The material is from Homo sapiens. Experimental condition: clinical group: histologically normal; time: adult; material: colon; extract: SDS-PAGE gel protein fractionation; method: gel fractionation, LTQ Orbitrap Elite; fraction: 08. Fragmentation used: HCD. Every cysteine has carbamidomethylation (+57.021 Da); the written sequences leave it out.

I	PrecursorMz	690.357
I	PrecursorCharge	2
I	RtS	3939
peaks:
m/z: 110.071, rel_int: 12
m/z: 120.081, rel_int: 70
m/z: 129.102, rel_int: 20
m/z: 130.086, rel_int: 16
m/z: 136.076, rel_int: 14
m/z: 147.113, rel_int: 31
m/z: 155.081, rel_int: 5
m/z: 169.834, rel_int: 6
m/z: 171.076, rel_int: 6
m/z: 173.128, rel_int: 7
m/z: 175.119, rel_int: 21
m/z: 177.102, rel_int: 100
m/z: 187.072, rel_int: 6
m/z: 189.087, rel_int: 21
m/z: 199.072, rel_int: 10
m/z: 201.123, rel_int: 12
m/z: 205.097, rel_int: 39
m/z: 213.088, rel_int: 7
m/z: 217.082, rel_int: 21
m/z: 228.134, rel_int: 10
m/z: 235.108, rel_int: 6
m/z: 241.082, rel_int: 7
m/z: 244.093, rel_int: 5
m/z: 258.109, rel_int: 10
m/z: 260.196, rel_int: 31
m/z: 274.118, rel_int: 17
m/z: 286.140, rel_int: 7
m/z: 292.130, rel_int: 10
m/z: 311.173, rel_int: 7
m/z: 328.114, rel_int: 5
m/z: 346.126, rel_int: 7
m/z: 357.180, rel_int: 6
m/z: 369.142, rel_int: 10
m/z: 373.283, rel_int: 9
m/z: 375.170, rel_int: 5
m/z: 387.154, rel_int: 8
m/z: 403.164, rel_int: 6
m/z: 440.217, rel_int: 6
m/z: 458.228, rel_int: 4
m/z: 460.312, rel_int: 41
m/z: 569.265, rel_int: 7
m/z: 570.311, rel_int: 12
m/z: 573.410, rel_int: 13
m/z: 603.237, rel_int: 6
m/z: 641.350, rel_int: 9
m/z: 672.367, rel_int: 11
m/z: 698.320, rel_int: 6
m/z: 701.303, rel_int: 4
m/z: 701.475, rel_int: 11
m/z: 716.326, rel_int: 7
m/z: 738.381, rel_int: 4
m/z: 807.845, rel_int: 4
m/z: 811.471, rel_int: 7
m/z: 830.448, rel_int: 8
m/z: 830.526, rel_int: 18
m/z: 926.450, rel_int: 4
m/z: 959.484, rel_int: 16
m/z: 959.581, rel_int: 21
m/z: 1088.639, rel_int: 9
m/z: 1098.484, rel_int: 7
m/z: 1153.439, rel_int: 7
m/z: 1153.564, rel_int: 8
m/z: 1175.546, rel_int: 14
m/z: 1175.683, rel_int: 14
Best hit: GFSEEEQLSILK
Confidence: very high, 99%
PTMs: none; Molecular formula: C61H98N14O22; Theoretical neutral mass: 1378.6980 Da; Explained intensity: 58%; Cleavages seen: 6 of 11; Precursor neutral mass: 1378.699 Da; Residues the ladder does not order: G1-F2, E4-L8
Identified fragments:
Imm-F: 120.081
y1-H2O: 129.102
y1-NH3: 130.086
y1: 147.113
internal LS-CO: 173.128
a2: 177.102
internal SE-CO: 189.087
internal SE-H2O: 199.072
internal LS: 201.123
b2: 205.097
internal SE: 217.082
internal FS: 235.108
internal EQ: 258.109
y2: 260.196
b3-H2O: 274.118
b3: 292.130
internal SEE-H2O: 328.114
internal SEE: 346.126
internal EEQ-H2O: 369.142
y3: 373.283
internal EEQ: 387.154
b4-H2O: 403.164
y4: 460.312